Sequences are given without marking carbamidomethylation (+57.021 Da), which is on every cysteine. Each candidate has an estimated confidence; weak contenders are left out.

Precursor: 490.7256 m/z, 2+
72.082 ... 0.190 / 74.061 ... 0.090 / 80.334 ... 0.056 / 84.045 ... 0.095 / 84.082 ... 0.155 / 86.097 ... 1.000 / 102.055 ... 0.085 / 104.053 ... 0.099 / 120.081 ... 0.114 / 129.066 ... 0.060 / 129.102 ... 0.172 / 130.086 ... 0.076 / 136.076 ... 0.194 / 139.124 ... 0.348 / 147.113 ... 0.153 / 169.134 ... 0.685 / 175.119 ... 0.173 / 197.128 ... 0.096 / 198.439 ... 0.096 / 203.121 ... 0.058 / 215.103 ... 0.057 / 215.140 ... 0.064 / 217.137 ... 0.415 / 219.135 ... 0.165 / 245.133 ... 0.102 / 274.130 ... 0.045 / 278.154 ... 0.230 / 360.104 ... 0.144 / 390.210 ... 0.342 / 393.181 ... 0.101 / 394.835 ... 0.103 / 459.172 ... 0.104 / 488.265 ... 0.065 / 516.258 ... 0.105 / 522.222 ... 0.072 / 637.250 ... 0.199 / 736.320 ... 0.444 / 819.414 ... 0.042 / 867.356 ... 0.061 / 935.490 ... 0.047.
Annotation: immonium L/I = 86.097 | y6 = 736.320 | a2 = 217.137 | y2 = 278.154 | y5 = 637.250 | immonium V = 72.082 | y1-H2O = 129.102 | immonium K-NH3 = 84.082 | y1 = 147.113 | internal DED = 360.104 | internal VDED = 459.172 | b2 = 245.133 | y3 = 393.181 | immonium M = 104.053 | immonium E-H2O = 84.045 | immonium E = 102.055 | y1-NH3 = 130.086 | y4 = 522.222 | y7 = 867.356 | internal VD = 215.103
Assignment: LMVDEDMK (0.99)
Modifications: none | Error: +1.2 ppm | Matched intensity: 57% | Protein match: GDP-mannose 4,6-dehydratase (GMD, E2EAJ1) | Protein's organism: Schistosoma mansoni

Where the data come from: Source species: Schistosoma mansoni. Conditions of this sample: material: esophageal fragment; time: adult, 45 days after mouse infection. Digested with trypsin.